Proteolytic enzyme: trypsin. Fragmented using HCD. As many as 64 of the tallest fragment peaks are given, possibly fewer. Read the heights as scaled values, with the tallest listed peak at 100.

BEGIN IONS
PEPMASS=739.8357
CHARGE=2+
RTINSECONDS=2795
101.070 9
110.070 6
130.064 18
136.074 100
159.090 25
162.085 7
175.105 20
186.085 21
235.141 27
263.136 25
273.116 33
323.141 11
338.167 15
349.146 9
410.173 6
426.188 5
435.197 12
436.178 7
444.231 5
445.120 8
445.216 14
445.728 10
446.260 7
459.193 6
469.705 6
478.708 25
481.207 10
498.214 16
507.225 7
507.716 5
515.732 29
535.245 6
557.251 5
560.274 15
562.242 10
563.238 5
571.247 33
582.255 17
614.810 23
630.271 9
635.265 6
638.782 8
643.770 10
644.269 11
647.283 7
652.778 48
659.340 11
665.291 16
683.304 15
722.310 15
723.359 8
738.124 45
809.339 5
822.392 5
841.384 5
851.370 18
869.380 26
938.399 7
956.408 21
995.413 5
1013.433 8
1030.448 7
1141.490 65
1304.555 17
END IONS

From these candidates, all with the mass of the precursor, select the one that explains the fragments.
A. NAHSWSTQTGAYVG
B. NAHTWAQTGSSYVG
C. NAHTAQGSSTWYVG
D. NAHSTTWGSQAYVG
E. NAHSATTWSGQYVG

Answer: E
b and y ions that find a matching peak: 11 for A, 8 for B, 8 for C, 9 for D and 18 for E.

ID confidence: very strong
Interpreted peaks:
175.105 → y2
338.167 → y3
647.283 → y12^2
186.085 → b2
323.141 → b3
410.173 → b4
481.207 → b5
582.255 → b6
683.304 → b7
869.380 → b8
435.197 → b8^2
956.408 → b9
478.708 → b9^2
1013.433 → b10
507.225 → b10^2
1141.490 → b11
571.247 → b11^2
1304.555 → b12
652.778 → b12^2
638.782 → y12-NH3^2
665.291 → b7-H2O
851.370 → b8-H2O
426.188 → b8-H2O^2
938.399 → b9-H2O
469.705 → b9-H2O^2
995.413 → b10-H2O
498.214 → b10-H2O^2
562.242 → b11-H2O^2
643.770 → b12-H2O^2
644.269 → b12-NH3^2
841.384 → a8
235.141 → internal-YV-CO
263.136 → internal-YV
273.116 → internal-SGQ
349.146 → internal-GQY
436.178 → internal-SGQY
459.193 → internal-WSGQ
101.070 → immonium Q
110.070 → immonium H
136.074 → immonium Y
159.090 → immonium W